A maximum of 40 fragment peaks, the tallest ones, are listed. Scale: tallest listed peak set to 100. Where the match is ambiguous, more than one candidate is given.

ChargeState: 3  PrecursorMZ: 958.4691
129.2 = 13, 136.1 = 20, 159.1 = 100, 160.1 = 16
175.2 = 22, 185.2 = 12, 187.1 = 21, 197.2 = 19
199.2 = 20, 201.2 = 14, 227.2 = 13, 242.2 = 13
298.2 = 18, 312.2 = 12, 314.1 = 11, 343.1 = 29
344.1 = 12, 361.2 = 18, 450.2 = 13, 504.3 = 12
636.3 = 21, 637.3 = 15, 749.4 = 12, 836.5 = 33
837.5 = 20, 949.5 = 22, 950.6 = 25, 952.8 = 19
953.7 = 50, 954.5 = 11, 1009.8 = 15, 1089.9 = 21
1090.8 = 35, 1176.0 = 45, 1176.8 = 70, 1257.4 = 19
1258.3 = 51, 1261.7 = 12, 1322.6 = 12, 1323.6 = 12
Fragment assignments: 175.2 -> y1 +R | 636.3 -> y5 | 749.4 -> y6 +L | 836.5 -> y7 +S | 949.5 -> y8 +I | 1009.8 -> y17(2+) | 1089.9 -> y18(2+) +C(cam) | 1176.0 -> y20(2+) +GD | 361.2 -> b3 +SSW | 343.1 -> b3-H2O or y3-NH3 | 1257.4 -> y21(2+) or b21(2+) | 136.1 -> immonium Y | 159.1 -> immonium W | 837.5 -> y7 iso1
What it could be:
  SSWYGDC(cam)LPERDFPTLISLYLQGR (confidence 90%)
Molecular formula: C130H193N33O39S
Calculated monoisotopic mass: 2872.3854 Da
Mass error: +0.0 ppm
Bond coverage: 9 of 23
Species: Mycolicibacterium smegmatis

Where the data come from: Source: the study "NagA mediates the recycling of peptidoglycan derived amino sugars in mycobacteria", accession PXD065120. Biological source: Mycolicibacterium smegmatis. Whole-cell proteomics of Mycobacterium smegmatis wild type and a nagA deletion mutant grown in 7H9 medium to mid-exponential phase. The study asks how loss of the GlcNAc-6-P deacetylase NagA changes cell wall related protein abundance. Recorded for this sample: material: whole cells; medium: Middlebrook 7H9; time: mid-exponential phase (OD600 0.8); genotype: nagA deletion mutant. Protein cleavage by trypsin. Instrument for these spectra: Orbitrap Fusion. MS2 resolution: low (0.5 m/z tolerance).